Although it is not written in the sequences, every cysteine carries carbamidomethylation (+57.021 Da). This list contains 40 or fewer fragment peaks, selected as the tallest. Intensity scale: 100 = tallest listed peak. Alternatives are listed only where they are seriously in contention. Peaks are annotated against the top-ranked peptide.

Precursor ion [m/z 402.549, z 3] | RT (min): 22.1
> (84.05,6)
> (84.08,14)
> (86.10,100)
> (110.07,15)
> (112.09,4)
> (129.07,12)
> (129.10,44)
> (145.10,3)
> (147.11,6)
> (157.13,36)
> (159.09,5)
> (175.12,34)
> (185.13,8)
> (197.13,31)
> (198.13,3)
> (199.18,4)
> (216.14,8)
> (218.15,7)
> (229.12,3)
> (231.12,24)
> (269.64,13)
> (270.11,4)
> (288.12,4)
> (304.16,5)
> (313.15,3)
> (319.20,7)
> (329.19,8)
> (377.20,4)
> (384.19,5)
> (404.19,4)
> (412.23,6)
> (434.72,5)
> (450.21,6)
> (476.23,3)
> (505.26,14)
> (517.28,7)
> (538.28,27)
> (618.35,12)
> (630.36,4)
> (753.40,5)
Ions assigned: 84.05 is a1, 84.08 is imm K-17, 86.10 is imm L/I, 110.07 is imm H, 112.09 is imm R-17, 175.12 is y1, 197.13 is a2, 216.14 is SK internal, 229.12 is LD internal, 269.64 is y4^2+, 304.16 is y2, 377.20 is y6^2+, 384.19 is y3-17, 434.72 is y7^2+, 538.28 is y4, 753.40 is y6
First choice: [Gln->pyro-Glu]-QILDSKHPER, very strong, 98%
Modifications: cyclisation to pyroglutamate on the N-terminus
Share of listed intensity explained: 54%
Bonds covered: 5 of 9
Precursor neutral mass: 1204.625 Da

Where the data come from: In terms of species, the sample is from Hyphomicrobium sp. MC8b. The sample: strain: MC8b; material: cells; medium: mineral minimal medium; time: exponential phase; genome: PRJEB40967. The digest was prepared with trypsin. The mass spectrometer was Q Exactive HF.